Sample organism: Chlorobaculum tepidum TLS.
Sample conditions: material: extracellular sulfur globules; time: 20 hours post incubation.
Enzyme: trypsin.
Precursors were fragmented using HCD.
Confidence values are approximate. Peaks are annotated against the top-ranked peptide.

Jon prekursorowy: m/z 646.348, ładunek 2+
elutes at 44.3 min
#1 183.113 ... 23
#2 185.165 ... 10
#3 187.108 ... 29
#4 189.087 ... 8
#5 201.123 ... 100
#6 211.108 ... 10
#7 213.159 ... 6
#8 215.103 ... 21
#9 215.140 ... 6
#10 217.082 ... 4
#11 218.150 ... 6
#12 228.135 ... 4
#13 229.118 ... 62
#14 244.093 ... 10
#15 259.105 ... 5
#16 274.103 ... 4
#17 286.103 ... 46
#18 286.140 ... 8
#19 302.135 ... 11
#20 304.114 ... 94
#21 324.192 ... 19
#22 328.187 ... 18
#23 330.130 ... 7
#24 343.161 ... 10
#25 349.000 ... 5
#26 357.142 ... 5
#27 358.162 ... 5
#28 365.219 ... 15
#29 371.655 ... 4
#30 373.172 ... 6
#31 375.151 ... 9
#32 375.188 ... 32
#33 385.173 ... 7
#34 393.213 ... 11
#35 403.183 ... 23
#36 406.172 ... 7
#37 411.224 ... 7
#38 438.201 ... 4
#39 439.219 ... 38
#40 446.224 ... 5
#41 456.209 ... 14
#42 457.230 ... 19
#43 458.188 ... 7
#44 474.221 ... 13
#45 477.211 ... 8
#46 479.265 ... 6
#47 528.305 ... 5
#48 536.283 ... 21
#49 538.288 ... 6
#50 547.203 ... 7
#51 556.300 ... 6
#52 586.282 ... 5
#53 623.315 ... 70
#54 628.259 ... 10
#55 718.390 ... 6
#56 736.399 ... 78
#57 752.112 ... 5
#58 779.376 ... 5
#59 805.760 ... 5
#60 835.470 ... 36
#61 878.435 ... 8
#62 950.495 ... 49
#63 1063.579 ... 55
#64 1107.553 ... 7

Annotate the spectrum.
y2 +AK (218.150); y3 +F (365.219); y4 +N (479.265); y5 +G (536.283); y6 +S (623.315); y7 +L (736.399); y8 +V (835.470); y9 +D (950.495); y10 +L (1063.579); b2 +EV (229.118); b4 +LD (457.230); b5 +V (556.300); y7-H2O (718.390); b2-H2O (211.108); b3-H2O (324.192); b4-H2O (439.219); b5-H2O (538.288); a2 (201.123); a5 (528.305); int. VL-CO (185.165); int. DV-CO (187.108); int. VL (213.159); int. DV (215.103); int. SGN (259.105); int. VLD (328.187); int. SGNF (406.172)

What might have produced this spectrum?
* EVLDVLSGNFAK (99%)

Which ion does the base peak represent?
The peak at m/z 201.123 belongs to a2, i.e. the first 2 residues (EV), charge 1+, minus CO.

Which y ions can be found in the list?
y2, y3, y4, y5, y6, y7, y8, y9 and y10.